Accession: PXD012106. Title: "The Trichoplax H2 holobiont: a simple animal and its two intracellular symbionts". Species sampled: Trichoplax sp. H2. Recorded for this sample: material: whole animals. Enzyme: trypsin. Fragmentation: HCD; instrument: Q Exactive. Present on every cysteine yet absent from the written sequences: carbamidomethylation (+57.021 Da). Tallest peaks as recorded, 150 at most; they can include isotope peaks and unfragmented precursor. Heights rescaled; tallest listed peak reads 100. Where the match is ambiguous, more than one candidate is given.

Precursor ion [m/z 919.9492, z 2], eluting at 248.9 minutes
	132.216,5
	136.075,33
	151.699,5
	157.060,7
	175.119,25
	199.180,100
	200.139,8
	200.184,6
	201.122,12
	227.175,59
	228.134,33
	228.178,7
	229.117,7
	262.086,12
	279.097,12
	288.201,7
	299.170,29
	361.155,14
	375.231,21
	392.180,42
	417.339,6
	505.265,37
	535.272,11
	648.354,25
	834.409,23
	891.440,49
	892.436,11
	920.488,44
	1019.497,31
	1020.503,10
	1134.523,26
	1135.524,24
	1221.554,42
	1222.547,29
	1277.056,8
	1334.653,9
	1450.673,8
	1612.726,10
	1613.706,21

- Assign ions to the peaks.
  175.119 -> y1 +R, 288.201 -> y2 +L, 375.231 -> y3 +S, 535.272 -> y4 +C, 648.354 -> y5 +L, 834.409 -> y7 +GE, 891.440 -> y8 +G, 1019.497 -> y9 +Q, 1134.523 -> y10 +D, 1221.554 -> y11 +S, 1334.653 -> y12 +L, 1612.726 -> y14 +YD, 227.175 -> b2 +LI, 505.265 -> b4 +YD, 199.180 -> a2, 201.122 -> int LS, 229.117 -> int DL, 279.097 -> int YD, 361.155 -> int LCS, 392.180 -> int IYD, 136.075 -> Imm-Y, 200.184 -> a2 isotope, 228.178 -> b2 isotope, 892.436 -> y8 isotope, 1020.503 -> y9 isotope, 1135.524 -> y10 isotope

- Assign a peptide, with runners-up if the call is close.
  LIYDLSDQGGELCSLR
Assignment confidence: 99%
Alternatives: -